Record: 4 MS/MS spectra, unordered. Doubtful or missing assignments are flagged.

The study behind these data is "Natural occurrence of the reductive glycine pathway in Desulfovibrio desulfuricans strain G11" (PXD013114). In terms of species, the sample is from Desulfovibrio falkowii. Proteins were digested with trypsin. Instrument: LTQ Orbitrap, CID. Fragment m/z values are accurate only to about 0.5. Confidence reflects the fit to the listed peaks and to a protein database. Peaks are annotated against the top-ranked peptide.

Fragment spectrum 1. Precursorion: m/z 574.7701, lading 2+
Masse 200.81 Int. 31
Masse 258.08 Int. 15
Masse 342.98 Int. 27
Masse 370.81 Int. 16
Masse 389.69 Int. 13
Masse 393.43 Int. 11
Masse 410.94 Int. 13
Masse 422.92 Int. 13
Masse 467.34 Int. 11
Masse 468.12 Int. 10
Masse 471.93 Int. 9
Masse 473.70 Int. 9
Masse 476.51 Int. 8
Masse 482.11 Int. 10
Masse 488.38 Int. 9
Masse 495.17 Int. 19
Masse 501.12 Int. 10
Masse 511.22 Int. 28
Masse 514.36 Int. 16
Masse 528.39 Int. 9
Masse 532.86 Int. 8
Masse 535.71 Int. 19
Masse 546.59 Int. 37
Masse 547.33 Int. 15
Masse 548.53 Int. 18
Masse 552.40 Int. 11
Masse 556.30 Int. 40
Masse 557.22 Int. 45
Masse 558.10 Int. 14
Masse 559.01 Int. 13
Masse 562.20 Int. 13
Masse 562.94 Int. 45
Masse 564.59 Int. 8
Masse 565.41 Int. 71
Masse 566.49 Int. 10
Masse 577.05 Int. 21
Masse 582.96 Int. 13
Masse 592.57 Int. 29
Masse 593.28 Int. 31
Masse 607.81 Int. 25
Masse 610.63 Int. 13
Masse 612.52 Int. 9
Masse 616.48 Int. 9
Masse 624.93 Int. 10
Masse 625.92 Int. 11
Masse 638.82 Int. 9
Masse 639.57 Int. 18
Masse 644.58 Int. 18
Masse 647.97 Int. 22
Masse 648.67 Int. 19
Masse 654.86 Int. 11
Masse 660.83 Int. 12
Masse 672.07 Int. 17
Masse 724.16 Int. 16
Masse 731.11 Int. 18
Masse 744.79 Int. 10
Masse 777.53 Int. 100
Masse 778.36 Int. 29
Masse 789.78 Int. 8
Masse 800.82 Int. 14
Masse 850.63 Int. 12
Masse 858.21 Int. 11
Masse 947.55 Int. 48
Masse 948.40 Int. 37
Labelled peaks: 547.33 y4, 777.53 y6, 947.55 y8, 200.81 b2, 258.08 b3, 672.07 b7, 858.21 b8, 482.11 b5-H2O, 565.41 p-H2O²⁺, 778.36 y6 13C
First choice: AEGIETAWDR via the M+1 peak
Chance of being right: 0.99
Monoisotopic mass: 1146.5306 Da | Cleavages seen: 6 of 9 | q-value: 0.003 | Stretches of unproven order: A1-E2, E5-T6, D9-R10

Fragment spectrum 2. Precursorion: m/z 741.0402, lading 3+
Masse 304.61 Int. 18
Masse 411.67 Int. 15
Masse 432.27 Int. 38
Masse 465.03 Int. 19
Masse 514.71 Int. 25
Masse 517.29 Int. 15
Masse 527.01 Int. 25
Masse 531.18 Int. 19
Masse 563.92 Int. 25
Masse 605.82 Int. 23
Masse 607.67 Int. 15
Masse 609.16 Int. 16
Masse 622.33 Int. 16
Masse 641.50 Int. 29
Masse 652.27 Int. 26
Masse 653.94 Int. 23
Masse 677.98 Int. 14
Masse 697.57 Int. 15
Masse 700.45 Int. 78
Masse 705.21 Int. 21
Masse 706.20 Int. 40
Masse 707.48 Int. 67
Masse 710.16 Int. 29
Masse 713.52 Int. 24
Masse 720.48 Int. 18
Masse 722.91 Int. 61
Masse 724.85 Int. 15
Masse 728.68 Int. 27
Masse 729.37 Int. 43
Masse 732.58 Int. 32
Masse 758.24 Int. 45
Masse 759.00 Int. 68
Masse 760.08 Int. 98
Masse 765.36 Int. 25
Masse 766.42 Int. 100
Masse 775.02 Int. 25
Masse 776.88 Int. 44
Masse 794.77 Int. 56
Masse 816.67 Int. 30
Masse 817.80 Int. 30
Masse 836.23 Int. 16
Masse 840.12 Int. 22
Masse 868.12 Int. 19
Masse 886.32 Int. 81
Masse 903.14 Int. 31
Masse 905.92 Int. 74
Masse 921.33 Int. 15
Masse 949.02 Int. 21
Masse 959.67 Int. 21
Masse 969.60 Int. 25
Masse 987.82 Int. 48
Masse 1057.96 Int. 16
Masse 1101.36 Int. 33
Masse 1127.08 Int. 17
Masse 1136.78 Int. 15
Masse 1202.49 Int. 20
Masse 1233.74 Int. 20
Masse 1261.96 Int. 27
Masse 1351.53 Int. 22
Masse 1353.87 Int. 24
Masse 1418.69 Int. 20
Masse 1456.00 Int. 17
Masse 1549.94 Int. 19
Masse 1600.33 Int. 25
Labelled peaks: 432.27 y3, 758.24 y14²⁺, 868.12 y16²⁺, 706.20 b7, 1202.49 b12, 652.27 b13²⁺, 1418.69 b14, 710.16 b14²⁺, 766.42 b15²⁺, 794.77 b16²⁺
First choice: MPSAVGYQPTLGTDLGSLQER via the M+1 peak
Chance of being right: 0.60

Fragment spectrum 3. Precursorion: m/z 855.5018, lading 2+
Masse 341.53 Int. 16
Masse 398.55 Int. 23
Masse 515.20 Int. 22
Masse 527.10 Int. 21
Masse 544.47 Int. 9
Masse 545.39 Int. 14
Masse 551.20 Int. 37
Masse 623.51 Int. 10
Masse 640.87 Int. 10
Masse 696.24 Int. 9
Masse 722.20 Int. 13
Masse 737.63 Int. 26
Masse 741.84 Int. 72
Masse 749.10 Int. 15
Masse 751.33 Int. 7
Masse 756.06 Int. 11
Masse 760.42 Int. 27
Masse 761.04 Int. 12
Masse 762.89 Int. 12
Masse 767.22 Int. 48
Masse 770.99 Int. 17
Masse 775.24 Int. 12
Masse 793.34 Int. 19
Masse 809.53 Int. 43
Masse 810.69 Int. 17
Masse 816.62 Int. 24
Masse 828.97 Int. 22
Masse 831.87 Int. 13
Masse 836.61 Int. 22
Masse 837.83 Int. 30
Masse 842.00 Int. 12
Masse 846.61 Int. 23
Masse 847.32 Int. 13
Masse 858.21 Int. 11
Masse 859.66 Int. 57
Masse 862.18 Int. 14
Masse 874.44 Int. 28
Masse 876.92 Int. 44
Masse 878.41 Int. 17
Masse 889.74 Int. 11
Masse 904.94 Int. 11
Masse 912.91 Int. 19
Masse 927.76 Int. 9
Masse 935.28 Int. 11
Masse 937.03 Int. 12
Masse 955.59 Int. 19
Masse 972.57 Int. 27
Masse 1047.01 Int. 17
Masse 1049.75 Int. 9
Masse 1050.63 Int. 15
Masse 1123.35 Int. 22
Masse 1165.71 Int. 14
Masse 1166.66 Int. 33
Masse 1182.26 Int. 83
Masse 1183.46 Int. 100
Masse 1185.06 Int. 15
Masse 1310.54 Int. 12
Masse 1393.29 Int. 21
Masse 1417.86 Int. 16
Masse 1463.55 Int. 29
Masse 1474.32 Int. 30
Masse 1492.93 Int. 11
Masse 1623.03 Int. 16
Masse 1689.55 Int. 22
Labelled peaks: 544.47 y5, 760.42 y7, 859.66 y8, 972.57 y9, 741.84 y15²⁺, 527.10 b6, 1050.63 b11, 1165.71 b12, 955.59 y9-NH3
First choice: NIGGGKPLIVTDQGIVK via the M+1 peak
Chance of being right: 0.99
Monoisotopic mass: 1707.9883 Da | Cleavages seen: 7 of 16 | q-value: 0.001 | Stretches of unproven order: N1-I2, G3-K6, P7-L8, Q13-K17

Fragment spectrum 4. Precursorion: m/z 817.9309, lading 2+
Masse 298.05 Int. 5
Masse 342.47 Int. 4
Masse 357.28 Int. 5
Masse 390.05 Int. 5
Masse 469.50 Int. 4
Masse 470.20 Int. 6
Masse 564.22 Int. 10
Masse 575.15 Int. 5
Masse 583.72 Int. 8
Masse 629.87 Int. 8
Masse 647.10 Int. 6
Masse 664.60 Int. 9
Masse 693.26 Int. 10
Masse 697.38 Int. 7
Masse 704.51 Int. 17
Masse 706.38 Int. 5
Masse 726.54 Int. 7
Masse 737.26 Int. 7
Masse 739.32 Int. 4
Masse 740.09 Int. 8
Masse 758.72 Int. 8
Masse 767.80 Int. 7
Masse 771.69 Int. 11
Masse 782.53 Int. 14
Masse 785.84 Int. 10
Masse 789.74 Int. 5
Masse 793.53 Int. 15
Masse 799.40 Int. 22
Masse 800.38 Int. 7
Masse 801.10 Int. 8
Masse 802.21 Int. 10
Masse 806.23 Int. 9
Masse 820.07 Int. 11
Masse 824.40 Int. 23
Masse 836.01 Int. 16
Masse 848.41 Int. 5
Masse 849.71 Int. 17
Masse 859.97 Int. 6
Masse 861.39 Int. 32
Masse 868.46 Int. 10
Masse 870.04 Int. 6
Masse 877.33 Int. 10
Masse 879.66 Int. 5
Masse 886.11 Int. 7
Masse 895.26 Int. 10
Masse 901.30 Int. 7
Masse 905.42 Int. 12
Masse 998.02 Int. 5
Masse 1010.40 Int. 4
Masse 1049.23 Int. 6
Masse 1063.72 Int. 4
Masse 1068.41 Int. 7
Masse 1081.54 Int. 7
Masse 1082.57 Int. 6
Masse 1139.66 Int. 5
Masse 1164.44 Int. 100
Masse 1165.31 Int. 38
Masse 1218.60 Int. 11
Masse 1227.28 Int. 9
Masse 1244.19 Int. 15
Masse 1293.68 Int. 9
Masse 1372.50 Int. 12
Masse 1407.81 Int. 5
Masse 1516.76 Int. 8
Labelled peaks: 390.05 y4, 737.26 y7, 824.40 y8, 895.26 y9, 1164.44 y12, 1293.68 y13, 647.10 y13²⁺, 704.51 y14²⁺, 470.20 b4, 739.32 b7, 1010.40 b10, 1081.54 b11, 1372.50 b14, 806.23 y8-H2O, 877.33 y9-H2O, 1049.23 y11-H2O, 1082.57 b11 13C, 1165.31 y12 13C
First choice: IINEPTAASLAYGADK via the M+1 peak
Chance of being right: 0.99
Monoisotopic mass: 1632.8359 Da | Cleavages seen: 10 of 15 | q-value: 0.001 | Stretches of unproven order: P5-A7, G13-A14, D15-K16